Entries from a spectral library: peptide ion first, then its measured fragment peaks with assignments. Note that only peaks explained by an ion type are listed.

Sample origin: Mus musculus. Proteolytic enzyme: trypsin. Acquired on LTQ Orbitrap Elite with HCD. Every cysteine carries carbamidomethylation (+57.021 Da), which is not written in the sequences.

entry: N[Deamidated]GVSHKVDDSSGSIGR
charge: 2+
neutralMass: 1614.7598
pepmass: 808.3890
ms2:
  - [175.119, 29, "y1"]
  - [225.098, 24, "internal SH"]
  - [266.160, 18, "internal HK"]
  - [353.191, 11, "internal SHK"]
  - [468.219, 15, "b9-H2O^2+"]
  - [478.204, 17, "b5-H2O"]
  - [496.214, 24, "b5"]
  - [560.784, 11, "y11^2+"]
  - [606.297, 9, "b6-H2O"]
  - [624.308, 32, "b6"]
  - [629.312, 33, "y12^2+"]
  - [663.341, 51, "y7"]
  - [672.828, 36, "y13^2+"]
  - [723.374, 17, "b7"]
  - [750.871, 55, "y15^2+"]
  - [778.369, 45, "y8"]
  - [799.386, 46, "prec-H2O^2+"]
  - [799.881, 67, "prec-NH3^2+"]
  - [838.409, 16, "b8"]
  - [893.392, 65, "y9"]
  - [953.425, 13, "b9"]
  - [992.462, 100, "y10"]
  - [1120.554, 76, "y11"]
  - [1257.604, 14, "y12"]
Estimated probability: 99%